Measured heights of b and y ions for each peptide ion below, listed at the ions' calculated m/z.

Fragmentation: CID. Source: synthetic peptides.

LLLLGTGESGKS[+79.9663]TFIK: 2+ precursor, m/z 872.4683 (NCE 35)
260.20/12 y2
340.26/47 b3
407.27/22 y3
453.34/16 b4
474.23/10 y8^2
508.31/34 y4
510.36/14 b5
535.32/5 b11^2
538.75/8 y9^2
567.27/7 y10^2
611.41/23 b6
617.79/14 y11^2
618.82/15 b12^2
646.30/100 y12^2
668.43/15 b7
669.34/14 b13^2
675.31/24 y5
702.84/69 y13^2
742.87/33 b14^2
759.38/97 y14^2
797.48/43 b8
799.42/32 b15^2
803.41/19 y6
815.93/56 y15^2
860.43/7 y7
884.51/10 b9
941.53/11 b10
947.46/39 y8
1069.63/52 b11
1076.50/5 y9
1133.52/32 y10
1234.57/27 y11
1236.62/6 b12
1291.59/39 y12
1337.67/7 b13
1404.68/10 y13
1484.74/18 b14
1517.76/7 y14
1597.82/20 b15

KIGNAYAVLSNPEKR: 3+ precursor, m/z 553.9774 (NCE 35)
175.12/4 y1
242.19/1 b2
265.16/1 y4^2
303.21/18 y2
322.18/5 y5^2
365.70/1 y6^2
409.23/3 b8^2
413.25/1 b4
422.24/4 y7^2
432.26/3 y3
465.77/1 b9^2
471.77/3 y8^2
484.29/4 b5
507.29/1 y9^2
509.29/4 b10^2
529.31/14 y4
588.82/4 y10^2
624.34/3 y11^2
643.35/8 y5
647.35/3 b6
679.36/4 b13^2
709.87/67 y13^2
718.39/8 b7
730.38/12 y6
743.41/4 b14^2
766.41/100 y14^2
817.46/10 b8
843.47/8 y7
930.54/3 b9
942.54/1 y8
1013.57/1 y9
1131.62/3 b11

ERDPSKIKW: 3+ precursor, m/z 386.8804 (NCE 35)
201.09/1 b3^2
205.10/10 y1
286.15/2 b2
287.69/1 y4^2
333.19/2 y2
357.18/1 b6^2
379.73/100 y6^2
401.18/84 b3
446.28/4 y3
477.77/12 b8^2
515.30/2 y8^2
574.37/4 y4
585.26/2 b5
661.40/4 y5

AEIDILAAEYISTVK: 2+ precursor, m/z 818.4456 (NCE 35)
246.18/2 y2
314.17/4 b3
347.23/28 y3
420.23/1 y7^2
429.20/14 b4
434.26/61 y4
455.75/2 y8^2
491.27/1 y9^2
542.28/32 b5
547.34/19 y5
604.35/2 y11^2
655.37/39 b6
661.86/2 y12^2
710.41/42 y6
718.41/14 y13^2
726.40/47 b7
782.93/4 y14^2
797.44/33 b8
839.45/54 y7
910.49/96 y8
926.48/26 b9
981.53/100 y9
1089.55/30 b10
1094.61/75 y10
1202.63/70 b11
1207.69/8 y11
1289.66/40 b12
1322.72/11 y12
1435.80/3 y13
1489.78/6 b14

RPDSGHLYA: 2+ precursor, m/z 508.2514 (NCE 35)
253.12/22 y2
254.16/7 b2
325.65/46 b6^2
366.20/3 y3
369.19/11 b3
382.20/100 b7^2
456.22/1 b4
463.73/91 b8^2
513.24/2 b5
647.31/6 y6
650.30/40 b6
762.34/4 y7
763.38/40 b7
859.39/1 y8

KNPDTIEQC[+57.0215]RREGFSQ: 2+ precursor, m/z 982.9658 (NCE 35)
455.22/2 b4
520.24/1 y8^2
556.27/2 b5
567.24/2 y5
584.27/5 y9^2
669.36/1 b6
699.85/6 b11^2
705.33/2 y11^2
723.34/9 y6
755.86/100 y12^2
764.37/16 b12^2
792.88/3 b13^2
798.40/6 b7
813.37/2 y13^2
861.90/20 y14^2
866.42/4 b14^2
879.44/3 y7
909.93/12 b15^2
918.92/24 y15^2
926.46/1 b8
1167.53/6 y9
1242.59/3 b10
1510.71/3 y12

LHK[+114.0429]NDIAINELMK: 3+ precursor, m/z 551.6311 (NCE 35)
251.15/8 b2
260.64/2 y4^2
278.15/3 y2
304.17/2 b4^2
361.68/9 b5^2
374.21/10 y6^2
391.24/3 y3
409.73/38 y7^2
418.22/100 b6^2
453.74/45 b7^2
466.27/14 y8^2
493.29/5 b3
510.29/35 b8^2
520.28/6 y4
523.78/15 y9^2
567.31/1 b9^2
607.33/2 b4
631.83/6 b10^2
634.32/37 y5
688.37/13 b11^2
701.87/7 y11^2
722.36/15 b5
747.41/51 y6
753.89/17 b12^2
770.40/7 y12^2
818.44/90 y7
835.44/9 b6
906.48/7 b7
931.53/4 y8

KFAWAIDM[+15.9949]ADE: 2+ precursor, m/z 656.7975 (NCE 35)
263.09/20 y2
276.17/3 b2
334.12/11 y3
347.21/10 b3
359.21/2 b6^2
481.16/8 y4
490.24/5 b8^2
525.76/5 b9^2
533.29/48 b4
583.27/44 b10^2
596.19/76 y5
604.32/27 b5
709.27/21 y6
717.41/100 b6
780.31/34 y7
832.44/12 b7
966.39/24 y8
979.47/11 b8
1037.42/5 y9
1050.51/21 b9
1165.53/14 b10

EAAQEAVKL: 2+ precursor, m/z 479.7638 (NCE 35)
201.09/4 b2
260.20/100 y2
272.12/1 b3
344.21/5 y6^2
359.27/14 y3
379.72/10 y7^2
400.18/4 b4
414.22/21 b8^2
415.24/9 y8^2
430.30/21 y4
529.23/2 b5
559.34/22 y5
600.26/3 b6
687.40/4 y6
699.33/30 b7
758.44/9 y7
827.43/11 b8

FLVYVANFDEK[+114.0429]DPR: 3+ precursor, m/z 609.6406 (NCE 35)
261.16/16 b2
272.17/35 y2
315.17/2 y4^2
360.23/5 b3
523.29/6 b4
567.76/2 y8^2
622.36/4 b5
652.82/10 y10^2
693.40/3 b6
734.35/44 y11^2
758.38/1 y5
778.38/30 b12^2
783.88/100 y12^2
807.44/3 b7
840.42/2 y13^2
954.51/1 b8
1198.58/1 b10

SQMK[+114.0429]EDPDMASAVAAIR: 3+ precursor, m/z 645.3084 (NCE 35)
216.10/8 b2
288.20/13 y2
300.70/1 y6^2
344.21/11 y7^2
347.14/7 b3
359.24/34 y3
379.73/2 y8^2
417.18/1 b6^2
430.28/74 y4
445.25/6 y9^2
465.70/2 b7^2
502.76/5 y10^2
523.22/7 b8^2
529.35/100 y5
551.29/39 y11^2
588.74/49 b9^2
589.28/15 b4
600.38/47 y6
608.80/11 y12^2
624.26/81 b10^2
667.77/28 b11^2
673.32/8 y13^2
687.41/69 y7
703.29/72 b12^2
718.32/17 b5
752.82/60 b13^2
758.45/29 y8
788.34/46 b14^2
794.39/6 y14^2
823.86/34 b15^2
833.35/23 b6
859.91/48 y15^2
880.40/11 b16^2
889.49/7 y9
923.94/3 y16^2
930.40/2 b7
1004.52/2 y10
1045.43/6 b8
1101.57/2 y11
1176.47/4 b9
1247.50/3 b10

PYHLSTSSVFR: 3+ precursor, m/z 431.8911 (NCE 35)
175.12/10 y1
199.59/4 b3^2
211.13/9 y3^2
254.65/11 y4^2
256.14/18 b4^2
261.12/6 b2
298.16/15 y5^2
299.65/92 b5^2
322.19/74 y2
348.69/14 y6^2
350.18/22 b6^2
392.20/4 y7^2
393.69/59 b7^2
398.18/43 b3
421.26/65 y3
437.21/3 b8^2
448.75/2 y8^2
486.74/6 b9^2
508.29/100 y4
511.27/23 b4
517.27/8 y9^2
560.28/4 b10^2
595.32/70 y5
598.30/26 b5
598.81/25 y10^2
696.37/39 y6
699.35/11 b6
783.40/8 y7
786.38/5 b7
873.41/5 b8
896.48/1 y8

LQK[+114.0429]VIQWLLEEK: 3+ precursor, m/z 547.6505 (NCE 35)
242.15/22 b2
259.64/1 y4^2
276.16/13 y2
292.18/2 b4^2
316.19/4 y5^2
348.72/27 b5^2
405.20/30 y3
409.23/29 y6^2
412.75/75 b6^2
473.26/31 y7^2
484.29/10 b3
505.79/53 b7^2
518.28/91 y4
529.80/17 y8^2
562.33/20 b8^2
579.33/4 y9^2
583.36/34 b4
618.88/25 b9^2
631.37/57 y5
683.40/15 b10^2
696.44/31 b5
700.40/44 y10^2
747.92/5 b11^2
764.43/10 y11^2
817.45/100 y6
824.50/18 b6
945.50/19 y7
1010.58/4 b7
1058.59/2 y8
1123.66/1 b8